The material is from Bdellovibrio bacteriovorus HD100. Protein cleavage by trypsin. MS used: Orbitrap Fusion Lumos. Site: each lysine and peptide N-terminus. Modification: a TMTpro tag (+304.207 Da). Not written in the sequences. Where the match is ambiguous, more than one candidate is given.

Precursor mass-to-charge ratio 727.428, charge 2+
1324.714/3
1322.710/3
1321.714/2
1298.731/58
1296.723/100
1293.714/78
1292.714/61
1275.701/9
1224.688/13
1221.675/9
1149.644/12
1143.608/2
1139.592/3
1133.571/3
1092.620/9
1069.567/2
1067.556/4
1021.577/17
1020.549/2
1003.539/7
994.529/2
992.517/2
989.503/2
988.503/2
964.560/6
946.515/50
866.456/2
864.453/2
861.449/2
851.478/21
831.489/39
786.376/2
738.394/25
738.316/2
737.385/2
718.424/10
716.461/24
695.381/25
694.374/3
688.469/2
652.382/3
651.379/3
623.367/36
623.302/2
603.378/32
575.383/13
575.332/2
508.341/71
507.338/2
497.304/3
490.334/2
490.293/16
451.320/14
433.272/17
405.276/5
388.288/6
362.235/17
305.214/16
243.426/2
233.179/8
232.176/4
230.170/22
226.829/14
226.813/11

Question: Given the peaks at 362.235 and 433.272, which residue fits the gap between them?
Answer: Peak-to-peak difference 71.037; matches alanine (A), residue mass 71.037.

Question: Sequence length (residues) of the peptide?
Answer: It has 9 residues.

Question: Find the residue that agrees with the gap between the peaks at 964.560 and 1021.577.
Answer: They sit 57.017 apart, and that matches glycine (G) (residue mass 57.021).

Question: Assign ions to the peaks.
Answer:
508.341 → y2+
946.515 → b7+
831.489 → b6+
623.367 → y3+
603.378 → b4+
738.394 → y4+
716.461 → b5+
851.478 → y5+
433.272 → b2+
362.235 → b1+
1021.577 → y7+
490.293 → b3+
305.214 → tag ion
451.320 → y1+
575.383 → a4+
718.424 → prec-H2O++
1092.620 → y8+
1003.539 → b8+
964.560 → y6+
405.276 → a2+
688.469 → a5+

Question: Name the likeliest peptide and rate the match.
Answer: GAGLLDDGK, probability 99%

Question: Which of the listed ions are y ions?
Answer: y1, y2, y3, y4, y5, y6, y7 and y8.

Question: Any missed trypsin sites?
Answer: None were missed.

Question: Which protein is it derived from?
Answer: Probable transcriptional regulatory protein Bd1964 (Bd1964, P62033), residues 69 to 77.

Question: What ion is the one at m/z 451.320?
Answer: m/z 451.320: y1+, the last residue (K), charge 1+.